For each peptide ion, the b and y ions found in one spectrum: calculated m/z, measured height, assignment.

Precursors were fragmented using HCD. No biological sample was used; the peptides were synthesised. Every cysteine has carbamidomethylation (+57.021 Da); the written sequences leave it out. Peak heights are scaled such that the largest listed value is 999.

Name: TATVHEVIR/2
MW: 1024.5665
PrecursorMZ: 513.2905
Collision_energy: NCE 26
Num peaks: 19
173.0921 270 b_2
175.1190 152 y_1
274.1397 232 b_3
288.2030 49 y_2
327.1901 442 y_5^2+
373.2082 33 b_4
376.7243 236 y_6^2+
387.2714 90 y_3
427.2481 999 y_7^2+
462.7667 271 y_8^2+
510.2671 93 b_5
516.3140 334 y_4
639.3097 56 b_6
653.3729 956 y_5
738.3781 45 b_7
752.4413 287 y_6
851.4622 63 b_8
853.4890 452 y_7
924.5261 22 y_8

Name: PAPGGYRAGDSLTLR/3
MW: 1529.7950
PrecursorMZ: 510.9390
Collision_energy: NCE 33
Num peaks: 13
169.0972 144 b_2
175.1190 78 y_1
288.2030 9 y_2
389.2507 15 y_3
502.3347 5 y_4
576.3120 7 y_10^2+
589.3668 102 y_5
604.8228 72 y_11^2+
633.3335 405 y_12^2+
681.8599 999 y_13^2+
717.3784 190 y_14^2+
761.4152 15 y_7
832.4523 17 y_8

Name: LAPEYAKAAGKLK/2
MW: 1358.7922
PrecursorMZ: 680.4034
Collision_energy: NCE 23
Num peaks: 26
185.1284 27 b_2
260.1969 20 y_2
282.1812 2 b_3
388.2918 2 y_3
411.2238 8 b_4
445.3133 9 y_4
475.2951 8 y_9^2+
516.3504 10 y_5
539.8164 3 y_10^2+
550.8086 5 b_11^2+
574.2871 10 b_5
587.3875 22 y_6
588.3428 999 y_11^2+
607.3506 26 b_12^2+
623.8613 67 y_12^2+
645.3243 15 b_6
715.4825 18 y_7
773.4192 3 b_7
786.5196 23 y_8
844.4564 5 b_8
915.4935 6 b_9
949.5829 19 y_9
1078.6255 5 y_10
1100.6099 10 b_11
1175.6783 36 y_11
1213.6940 8 b_12

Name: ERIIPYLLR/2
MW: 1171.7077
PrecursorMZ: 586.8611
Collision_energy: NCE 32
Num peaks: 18
175.1190 513 y_1
286.1510 153 b_2
288.2030 26 y_2
305.1896 42 b_5^2+
331.2052 55 y_5^2+
386.7213 21 b_6^2+
399.2350 38 b_3
401.2871 20 y_3
443.2633 17 b_7^2+
512.3191 139 b_4
522.3398 999 y_8^2+
564.3504 35 y_4
661.4032 647 y_5
772.4352 219 b_6
774.4872 212 y_6
885.5193 292 b_7
887.5713 340 y_7
998.6033 174 b_8

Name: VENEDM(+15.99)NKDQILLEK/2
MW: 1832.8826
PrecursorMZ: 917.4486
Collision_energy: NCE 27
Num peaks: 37
147.1128 301 y_1
229.1183 175 b_2
276.1554 549 y_2
343.1612 134 b_3
389.2395 646 y_3
472.2038 104 b_4
502.3235 487 y_4
550.8192 12 y_9^2+
587.2308 145 b_5
610.2484 272 b_10^2+
615.4076 144 y_5
624.3369 124 y_10^2+
666.7905 301 b_11^2+
681.8503 191 y_11^2+
723.3325 263 b_12^2+
734.2662 51 b_6
743.4662 225 y_6
746.3716 152 y_12^2+
779.8745 85 b_13^2+
803.3931 999 y_13^2+
844.3958 63 b_14^2+
848.3091 67 b_7
858.4931 242 y_7
867.9144 287 y_14^2+
976.4041 56 b_8
986.5881 127 y_8
1091.4310 171 b_9
1100.6310 143 y_9
1219.4895 161 b_10
1247.6664 141 y_10
1332.5736 272 b_11
1362.6934 155 y_11
1445.6577 235 b_12
1491.7360 40 y_12
1558.7417 189 b_13
1605.7788 50 y_13
1687.7843 71 b_14

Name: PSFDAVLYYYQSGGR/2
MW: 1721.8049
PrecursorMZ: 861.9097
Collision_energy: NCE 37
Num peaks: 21
175.1190 89 y_1
185.0921 286 b_2
232.1404 14 y_2
289.1619 54 y_3
332.1605 76 b_3
376.1939 99 y_4
447.1874 443 b_4
504.2525 80 y_5
518.2245 309 b_5
603.3011 9 y_10^2+
617.2930 93 b_6
667.3158 225 y_6
730.3770 10 b_7
830.3792 427 y_7
993.4424 794 y_8
1106.5265 999 y_9
1205.5950 394 y_10
1276.6321 303 y_11
1391.6591 207 y_12
1538.7274 133 y_13
1625.7594 109 y_14

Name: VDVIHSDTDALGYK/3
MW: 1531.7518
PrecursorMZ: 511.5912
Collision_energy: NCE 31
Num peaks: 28
147.1128 122 y_1
215.1026 328 b_2
240.6445 9 y_4^2+
276.1630 4 y_5^2+
282.6606 10 b_5^2+
310.1761 75 y_2
314.1711 25 b_3
326.1767 3 b_6^2+
367.1976 189 y_3
383.6901 5 b_7^2+
480.2816 86 y_4
491.7274 17 b_9^2+
551.3188 136 y_5
553.7593 915 y_10^2+
564.3140 9 b_5
610.3013 252 y_11^2+
651.3461 32 b_6
659.8355 299 y_12^2+
666.3457 54 y_6
717.3490 999 y_13^2+
766.3730 11 b_7
767.3934 61 y_7
882.4203 89 y_8
969.4524 323 y_9
982.4476 17 b_9
1053.4847 18 b_10
1106.5112 152 y_10
1219.5953 16 y_11

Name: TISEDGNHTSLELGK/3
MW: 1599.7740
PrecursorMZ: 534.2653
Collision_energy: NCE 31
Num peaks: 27
147.1128 37 y_1
204.1343 117 y_2
215.1390 100 b_2
302.1711 8 b_3
317.2183 83 y_3
431.2137 3 b_4
442.7455 15 y_8^2+
446.2609 27 y_4
499.7669 9 y_9^2+
521.7255 3 b_10^2+
528.2776 92 y_10^2+
559.3450 10 y_5
578.2675 10 b_11^2+
585.7911 107 y_11^2+
642.7888 3 b_12^2+
646.3770 39 y_6
650.3124 48 y_12^2+
693.8284 999 y_13^2+
747.4247 61 y_7
750.3704 30 y_14^2+
854.3639 10 b_8
884.4836 37 y_8
998.5266 6 y_9
1042.4436 3 b_10
1055.5480 13 y_10
1155.5277 4 b_11
1170.5750 23 y_11